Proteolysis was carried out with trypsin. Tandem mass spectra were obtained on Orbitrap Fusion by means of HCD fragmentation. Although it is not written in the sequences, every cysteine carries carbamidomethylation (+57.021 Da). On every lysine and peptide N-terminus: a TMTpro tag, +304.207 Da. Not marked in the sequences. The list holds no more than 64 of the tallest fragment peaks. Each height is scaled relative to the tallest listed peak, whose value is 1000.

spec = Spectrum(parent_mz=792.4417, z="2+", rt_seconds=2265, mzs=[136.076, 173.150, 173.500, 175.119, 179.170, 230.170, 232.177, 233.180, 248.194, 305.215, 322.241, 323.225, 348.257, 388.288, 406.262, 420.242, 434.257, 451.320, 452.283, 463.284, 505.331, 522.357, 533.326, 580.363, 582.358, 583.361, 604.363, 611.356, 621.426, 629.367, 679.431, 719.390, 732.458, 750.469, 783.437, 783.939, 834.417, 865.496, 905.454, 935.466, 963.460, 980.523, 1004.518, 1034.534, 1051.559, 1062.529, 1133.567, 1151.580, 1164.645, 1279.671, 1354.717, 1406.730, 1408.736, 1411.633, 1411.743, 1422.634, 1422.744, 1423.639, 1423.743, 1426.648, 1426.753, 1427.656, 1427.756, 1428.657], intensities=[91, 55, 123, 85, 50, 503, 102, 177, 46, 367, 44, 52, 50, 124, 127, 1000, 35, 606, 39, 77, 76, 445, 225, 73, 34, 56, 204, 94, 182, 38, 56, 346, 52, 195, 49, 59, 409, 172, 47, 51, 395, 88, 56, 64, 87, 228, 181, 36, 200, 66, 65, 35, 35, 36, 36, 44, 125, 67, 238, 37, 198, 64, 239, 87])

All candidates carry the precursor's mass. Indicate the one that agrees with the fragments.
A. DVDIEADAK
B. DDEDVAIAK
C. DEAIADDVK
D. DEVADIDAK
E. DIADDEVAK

E, that is, DIADDEVAK.

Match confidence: very strong
Peak assignments: whole tag at 305.215 | b1 at 420.242 | y1 at 451.320 | a2 at 505.331 | y2 at 522.357 | b2 at 533.326 | b3 at 604.363 | y3 at 621.426 | b4 at 719.390 | y4-H2O at 732.458 | y4 at 750.469 | precursor-H2O++ at 783.437 | precursor-H2O++ 13C at 783.939 | b5 at 834.417 | y5 at 865.496 | a6 at 935.466 | b6 at 963.460 | y6 at 980.523 | y7-NH3 at 1034.534 | y7 at 1051.559 | b7 at 1062.529 | b8 at 1133.567 | y8 at 1164.645